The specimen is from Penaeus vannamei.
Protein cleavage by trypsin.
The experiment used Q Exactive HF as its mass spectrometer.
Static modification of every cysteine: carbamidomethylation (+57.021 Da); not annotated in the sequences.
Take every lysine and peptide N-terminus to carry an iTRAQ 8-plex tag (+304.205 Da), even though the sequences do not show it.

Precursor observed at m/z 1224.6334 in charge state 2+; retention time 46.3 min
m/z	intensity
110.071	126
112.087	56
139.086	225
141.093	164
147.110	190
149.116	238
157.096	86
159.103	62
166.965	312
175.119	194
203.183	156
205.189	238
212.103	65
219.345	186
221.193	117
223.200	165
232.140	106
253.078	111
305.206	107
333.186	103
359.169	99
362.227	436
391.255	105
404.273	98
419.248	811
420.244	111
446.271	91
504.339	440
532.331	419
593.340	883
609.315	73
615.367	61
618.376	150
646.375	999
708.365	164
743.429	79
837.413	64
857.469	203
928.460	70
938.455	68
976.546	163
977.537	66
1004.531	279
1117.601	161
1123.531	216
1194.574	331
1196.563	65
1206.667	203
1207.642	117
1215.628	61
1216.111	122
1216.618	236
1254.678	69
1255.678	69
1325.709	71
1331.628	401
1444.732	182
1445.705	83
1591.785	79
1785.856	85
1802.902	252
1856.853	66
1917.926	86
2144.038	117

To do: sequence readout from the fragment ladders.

The uncharged mass of the precursor at m/z 1224.6334 (2+) is 2447.252 Da.

Stepping through the y ions from the C-terminus, beginning from water plus a proton (19.018):
y1 175.119: +156.101 = R
y2 232.140: +57.021 = G
y3 333.186: +101.046 = T
y4 446.271: +113.085 = L/I
y5 593.340: +147.069 = F
y6 708.365: +115.025 = D
y7 837.413: +129.048 = E
y8 938.455: +101.042 = T
y10 1123.531: +185.076 = a gap that may be A + N, or G + Q (this step gives no order)
y11 1194.574: +71.043 = A
y12 1331.628: +137.054 = H
y13 1444.732: +113.104 = L/I
y14 1591.785: +147.053 = F
The last y ion falls 856.47 short of MH+, which corresponds to an unresolved gap

b fragments, read from the N-terminus, starting with one proton (1.007):
b1 362.227: +361.220 = G with the terminal +304.21
b2 419.248: +57.021 = G
b3 532.331: +113.083 = L/I
b4 646.375: +114.044 = N
b5 743.429: +97.054 = P
b6 857.469: +114.040 = N
b7 1004.531: +147.062 = F
b9 1254.678: +250.147 = a gap that may be H + L/I (this step gives no order)
b10 1325.709: +71.031 = A

So far the sequence reads GGLNPNFLHA<185.076>TEDFLTGR, with masses in place of the unread parts. L stands for leucine or isoleucine, which have the same mass.

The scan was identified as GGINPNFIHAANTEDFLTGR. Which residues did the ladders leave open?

185.076: AN, 185.080 by calculation
The whole peptide comes to 2447.250 Da, against 2447.252 measured.

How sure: very high, 99%
Matched peaks:
- 175.119: y1
- 232.140: y2
- 333.186: y3
- 446.271: y4
- 593.340: y5
- 708.365: y6
- 837.413: y7
- 938.455: y8
- 1123.531: y10
- 1194.574: y11
- 1331.628: y12
- 1444.732: y13
- 1591.785: y14
- 1802.902: y16
- 362.227: b1
- 419.248: b2
- 532.331: b3
- 646.375: b4
- 743.429: b5
- 857.469: b6
- 1004.531: b7
- 1254.678: b9
- 1325.709: b10
- 928.460: b15^2
- 1785.856: y16-NH3
- 391.255: a2
- 504.339: a3
- 976.546: a7
- 1215.628: parent-H2O^2
- 1216.111: parent-NH3^2
- 212.103: int NP
- 359.169: int PNF
- 609.315: int PNFIH
- 110.071: immonium H
- 112.087: immonium R-NH3
- 1216.618: parent-NH3^2 isotope
- 1255.678: b9 isotope